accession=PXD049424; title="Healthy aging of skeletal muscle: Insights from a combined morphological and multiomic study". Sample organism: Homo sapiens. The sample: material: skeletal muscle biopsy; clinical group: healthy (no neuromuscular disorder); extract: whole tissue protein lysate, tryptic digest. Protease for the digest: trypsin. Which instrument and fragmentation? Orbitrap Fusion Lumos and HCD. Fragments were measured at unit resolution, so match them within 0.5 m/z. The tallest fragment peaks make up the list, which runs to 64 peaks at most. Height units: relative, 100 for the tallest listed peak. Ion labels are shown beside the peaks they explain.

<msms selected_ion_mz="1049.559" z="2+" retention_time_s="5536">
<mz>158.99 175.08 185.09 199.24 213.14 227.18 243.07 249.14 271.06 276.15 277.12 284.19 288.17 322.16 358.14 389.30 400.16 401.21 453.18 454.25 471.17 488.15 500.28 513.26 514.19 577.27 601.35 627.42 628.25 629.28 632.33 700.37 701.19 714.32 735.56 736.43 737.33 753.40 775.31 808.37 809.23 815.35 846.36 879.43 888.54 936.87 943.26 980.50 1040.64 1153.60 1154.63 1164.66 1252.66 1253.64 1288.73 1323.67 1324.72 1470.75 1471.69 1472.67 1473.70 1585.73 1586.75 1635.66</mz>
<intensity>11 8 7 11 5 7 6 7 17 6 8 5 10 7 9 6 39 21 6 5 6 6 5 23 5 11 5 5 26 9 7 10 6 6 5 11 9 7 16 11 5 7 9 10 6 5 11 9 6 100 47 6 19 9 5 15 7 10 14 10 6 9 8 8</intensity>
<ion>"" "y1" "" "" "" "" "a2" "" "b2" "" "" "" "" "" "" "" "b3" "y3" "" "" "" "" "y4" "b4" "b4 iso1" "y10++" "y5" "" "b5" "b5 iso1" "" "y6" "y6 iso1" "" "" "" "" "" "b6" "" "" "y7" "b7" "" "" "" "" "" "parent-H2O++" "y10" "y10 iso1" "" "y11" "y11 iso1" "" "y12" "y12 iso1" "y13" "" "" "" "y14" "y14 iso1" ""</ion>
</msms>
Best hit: (fo)-EIELDFAVPLKDVTVPER (prob. 0.90)
Chemical formula: C95H152N22O31; Intensity explained: 62%; Bonds covered: 13 of 17; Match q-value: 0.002; Source protein: Titin (TTN, Q8WZ42); Protein's organism: Homo sapiens; Precursor neutral mass: 2097.103 Da; Stretches of unproven order: E1-I2, P9-K11, P16-E17